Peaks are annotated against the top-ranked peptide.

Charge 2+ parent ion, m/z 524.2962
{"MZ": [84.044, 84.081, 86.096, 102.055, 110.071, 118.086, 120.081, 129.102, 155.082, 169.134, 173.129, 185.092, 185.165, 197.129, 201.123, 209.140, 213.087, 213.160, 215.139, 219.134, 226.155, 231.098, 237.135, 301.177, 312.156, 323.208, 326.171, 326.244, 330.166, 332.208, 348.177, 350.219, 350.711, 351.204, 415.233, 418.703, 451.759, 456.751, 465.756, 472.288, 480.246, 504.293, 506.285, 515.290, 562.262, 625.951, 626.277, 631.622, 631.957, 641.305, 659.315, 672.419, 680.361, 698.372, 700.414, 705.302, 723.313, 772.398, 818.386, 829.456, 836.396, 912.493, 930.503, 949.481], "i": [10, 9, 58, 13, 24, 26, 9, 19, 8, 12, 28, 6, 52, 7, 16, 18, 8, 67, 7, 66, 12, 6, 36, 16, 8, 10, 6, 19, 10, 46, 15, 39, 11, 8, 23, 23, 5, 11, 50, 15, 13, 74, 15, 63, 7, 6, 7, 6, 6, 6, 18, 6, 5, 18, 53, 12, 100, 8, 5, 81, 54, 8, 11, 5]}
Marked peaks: {"y1 +V": 118.086, "y2 +T": 219.134, "y3 +E": 348.177, "y7": 698.372, "b2 +HV": 237.135, "b3 +L": 350.219, "b5 +PG": 504.293, "b6++ +P": 301.177, "b7 +V": 700.414, "b7++": 350.711, "b8 +E": 829.456, "b8++": 415.233, "b9 +T": 930.503, "b9++": 465.756, "y2-H2O": 201.123, "y3-H2O": 330.166, "y7-H2O": 680.361, "b3-H2O": 332.208, "b9-H2O": 912.493, "b9-H2O++": 456.751, "a2": 209.140, "a7": 672.419, "precursor-H2O++": 515.290, "PG internal": 155.082, "PV-CO internal": 169.134, "VL-CO internal": 185.165, "PV internal": 197.129, "ET-H2O internal": 213.087, "VL internal": 213.160, "ET internal": 231.098, "PVE internal": 326.171, "PGPV internal": 351.204, "PGPVE internal": 480.246, "immonium E-H2O": 84.044, "immonium L/I": 86.096, "immonium E": 102.055, "immonium H": 110.071}
Best hit: HVLPGPVETV, probability 99%
PTMs: none; Chemical formula: C48H78N12O14; Share of listed intensity explained: 70%; Source protein: Protein arginine N-methyltransferase 6 (PRMT6, Q96LA8); Precursor neutral mass: 1046.578 Da; Order taken from the database: H1-V2, P4-G5

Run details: Species: Homo sapiens. Recorded for this sample: run type: fraction series; strain: SK-N-MC expressing HLA-A*02:01; material: cells; health: Ewing sarcoma; treatment: interferon gamma; dose: 100 IU/mL; time: 24 h; extract: HLA class I peptides (bb7.2 immunoprecipitation); fraction: 7. Digestion: none; peptides measured without protease treatment. MS instrument: Orbitrap Fusion | fragmentation: HCD.